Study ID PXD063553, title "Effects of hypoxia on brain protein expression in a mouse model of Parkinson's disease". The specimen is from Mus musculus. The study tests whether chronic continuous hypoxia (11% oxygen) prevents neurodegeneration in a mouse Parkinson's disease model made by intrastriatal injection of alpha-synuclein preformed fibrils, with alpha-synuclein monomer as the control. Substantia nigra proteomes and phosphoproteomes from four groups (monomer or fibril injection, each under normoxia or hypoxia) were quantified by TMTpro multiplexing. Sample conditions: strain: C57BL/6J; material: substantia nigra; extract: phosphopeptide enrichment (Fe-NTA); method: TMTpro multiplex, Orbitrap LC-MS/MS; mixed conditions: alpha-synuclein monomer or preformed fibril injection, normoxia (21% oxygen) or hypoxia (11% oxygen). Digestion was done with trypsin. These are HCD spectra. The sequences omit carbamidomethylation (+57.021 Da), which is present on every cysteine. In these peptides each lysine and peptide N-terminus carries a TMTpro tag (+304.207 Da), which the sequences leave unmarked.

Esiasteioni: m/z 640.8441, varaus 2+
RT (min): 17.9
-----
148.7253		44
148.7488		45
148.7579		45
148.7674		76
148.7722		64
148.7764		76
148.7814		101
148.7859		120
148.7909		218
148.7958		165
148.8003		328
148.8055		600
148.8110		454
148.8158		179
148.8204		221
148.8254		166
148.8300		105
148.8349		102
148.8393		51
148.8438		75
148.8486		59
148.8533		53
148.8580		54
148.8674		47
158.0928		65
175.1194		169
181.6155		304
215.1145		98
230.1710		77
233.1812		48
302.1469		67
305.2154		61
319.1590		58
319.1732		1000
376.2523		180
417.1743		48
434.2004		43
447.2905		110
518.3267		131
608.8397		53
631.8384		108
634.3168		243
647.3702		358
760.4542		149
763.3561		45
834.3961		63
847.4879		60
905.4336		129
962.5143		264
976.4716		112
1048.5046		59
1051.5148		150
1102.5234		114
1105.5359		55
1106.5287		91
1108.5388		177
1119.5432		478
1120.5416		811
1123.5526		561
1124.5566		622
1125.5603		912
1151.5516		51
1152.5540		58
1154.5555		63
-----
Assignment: AAAELSDSGR (99%)
Modifications: only the fixed ones | Molecular formula: C46[13C]7H90N14[15N]2O20 | Precursor mass error: +3.4 ppm | Share of listed intensity explained: 29% | From protein: (E3-independent) E2 ubiquitin-conjugating enzyme UBE2O (Ube2o, Q6ZPJ3) | Species: Mus musculus | Neutral mass: 1279.674 Da | Order not fixed by the main ion series: S8-G9
Peak identities: y1-17 158.0928; y1 175.1194; y2-17 215.1145; y3-17 302.1469; whole tag 305.2154; y3 319.1732; b1 376.2523; y4-17 417.1743; y4 434.2004; b2 447.2905; b3 518.3267; precursor-18^2 631.8384; y6 634.3168; b4 647.3702; b5 760.4542; y7 763.3561; y8 834.3961; b6 847.4879; y9 905.4336; b7 962.5143